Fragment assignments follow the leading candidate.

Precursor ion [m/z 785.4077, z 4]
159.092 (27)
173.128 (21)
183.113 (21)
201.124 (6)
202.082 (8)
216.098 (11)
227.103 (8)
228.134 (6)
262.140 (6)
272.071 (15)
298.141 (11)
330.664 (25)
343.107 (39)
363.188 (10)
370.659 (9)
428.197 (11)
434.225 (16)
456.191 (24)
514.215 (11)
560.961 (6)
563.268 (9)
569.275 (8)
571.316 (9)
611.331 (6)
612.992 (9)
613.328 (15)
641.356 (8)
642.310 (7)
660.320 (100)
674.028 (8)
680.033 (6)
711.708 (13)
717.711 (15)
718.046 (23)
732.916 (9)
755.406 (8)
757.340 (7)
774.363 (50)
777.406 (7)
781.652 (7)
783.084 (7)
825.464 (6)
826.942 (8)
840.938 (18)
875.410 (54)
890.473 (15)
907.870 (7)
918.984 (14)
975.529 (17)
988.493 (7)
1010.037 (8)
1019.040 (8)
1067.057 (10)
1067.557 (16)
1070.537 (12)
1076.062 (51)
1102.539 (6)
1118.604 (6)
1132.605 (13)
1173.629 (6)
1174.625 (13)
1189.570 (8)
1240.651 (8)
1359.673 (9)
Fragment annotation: 262.140 y2 +DK; 363.188 y3 +T; 434.225 y4 +A; 563.268 y5 +E; 660.320 y6 +P; 330.664 y6 2+; 774.363 y7 +N; 875.410 y8 +T; 988.493 y9 +L; 1102.539 y10 +N; 1189.570 y11 +S; 1359.673 y13 +GI; 272.071 b2 +C[+57.0215]Q[-17.0265]; 343.107 b3 +A; 456.191 b4 +L; 569.275 b5 +L; 825.464 b7 +KK; 840.938 b14 2+; 560.961 b14 3+; 890.473 b15 2+ +V; 918.984 b16 2+ +G; 612.992 b16 3+; 975.529 b17 2+ +I; 1019.040 b18 2+ +S; 1076.062 b19 2+ +N; 717.711 b19 3+; 1132.605 b20 2+ +L; 755.406 b20 3+; 642.310 y6-H2O; 757.340 y7-NH3; 1010.037 b18-H2O 2+; 1067.057 b19-H2O 2+; 1067.557 b19-NH3 2+; 1174.625 b21-NH3 2+; 428.197 a4; 173.128 IS-CO internal; 183.113 IS-H2O internal; 201.124 IS internal; 202.082 SN internal; 216.098 TN internal; 227.103 PE internal; 228.134 NL internal; 298.141 PEA internal; 514.215 PEATD internal; 613.328 b16 3+ isotope; 718.046 b19 3+ isotope
Proposed sequence: C[+57.0215]Q[-17.0265]ALLKKNMVFNLHVGISNLTNPEATDK
Match probability: 0.75

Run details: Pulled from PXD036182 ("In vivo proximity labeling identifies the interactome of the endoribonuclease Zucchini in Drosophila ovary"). The sample was obtained from Drosophila melanogaster. Conditions of this sample: material: ovary; genotype: transgenic Zucchini-TurboID; treatment: bait: Zucchini-TurboID; extract: streptavidin-enriched biotinylated peptides. enzyme=trypsin. Setup: Orbitrap Eclipse, HCD.